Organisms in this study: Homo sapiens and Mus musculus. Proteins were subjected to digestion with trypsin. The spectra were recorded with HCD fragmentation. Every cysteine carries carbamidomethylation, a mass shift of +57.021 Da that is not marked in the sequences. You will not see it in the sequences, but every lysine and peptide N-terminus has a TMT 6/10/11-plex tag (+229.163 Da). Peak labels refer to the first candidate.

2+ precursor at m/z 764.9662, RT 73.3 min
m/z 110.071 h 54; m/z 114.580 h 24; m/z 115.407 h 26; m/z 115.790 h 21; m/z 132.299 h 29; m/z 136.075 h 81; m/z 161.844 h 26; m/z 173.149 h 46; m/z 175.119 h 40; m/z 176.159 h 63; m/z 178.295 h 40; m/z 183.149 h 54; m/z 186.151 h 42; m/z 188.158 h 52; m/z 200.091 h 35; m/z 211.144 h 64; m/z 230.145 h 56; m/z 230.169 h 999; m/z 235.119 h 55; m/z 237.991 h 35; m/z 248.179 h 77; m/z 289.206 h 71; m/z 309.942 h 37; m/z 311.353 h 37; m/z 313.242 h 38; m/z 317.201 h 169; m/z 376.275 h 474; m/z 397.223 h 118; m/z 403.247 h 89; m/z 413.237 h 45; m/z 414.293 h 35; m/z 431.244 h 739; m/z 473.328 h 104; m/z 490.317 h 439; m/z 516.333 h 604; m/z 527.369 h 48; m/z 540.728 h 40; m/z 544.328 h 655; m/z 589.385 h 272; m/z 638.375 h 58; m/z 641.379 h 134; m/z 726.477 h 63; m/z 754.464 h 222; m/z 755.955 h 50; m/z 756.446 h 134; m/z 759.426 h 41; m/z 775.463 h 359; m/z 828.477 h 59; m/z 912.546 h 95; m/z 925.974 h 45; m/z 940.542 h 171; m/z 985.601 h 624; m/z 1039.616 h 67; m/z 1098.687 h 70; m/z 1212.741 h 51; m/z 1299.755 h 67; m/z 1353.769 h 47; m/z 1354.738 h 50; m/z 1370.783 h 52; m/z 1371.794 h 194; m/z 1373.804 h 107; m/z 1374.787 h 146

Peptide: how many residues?
It contains 9 residues.

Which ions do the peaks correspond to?
376.275 y1 +K, 490.317 y2 +N, 589.385 y3 +V, 775.463 y4 +W, 985.601 y6 +PI, 1098.687 y7 +L, 317.201 b1 +S, 431.244 b2 +N, 544.328 b3 +L, 641.379 b4 +P, 754.464 b5 +I, 940.542 b6 +W, 1039.616 b7 +V, 413.237 b2-18, 289.206 a1, 403.247 a2, 516.333 a3, 912.546 a6, 755.955 p-18^2, 756.446 p-17^2, 183.149 int LP-28, 211.144 int LP, 397.223 int PIW, 230.169 whole tag

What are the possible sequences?
SNLPIWVNK (prob. 99%)

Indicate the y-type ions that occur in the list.
y1, y2, y3, y4, y6 and y7.

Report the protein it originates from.
Cytoplasmic dynein 1 heavy chain 1 (DYNC1H1, Q14204, Homo sapiens), residues 894 to 902; the same sequence is also encoded elsewhere (other genes: 1).

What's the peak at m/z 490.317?
The annotation at m/z 490.317 is y2, which stands for the last 2 residues (NK), charge 1+.

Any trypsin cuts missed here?
No, none.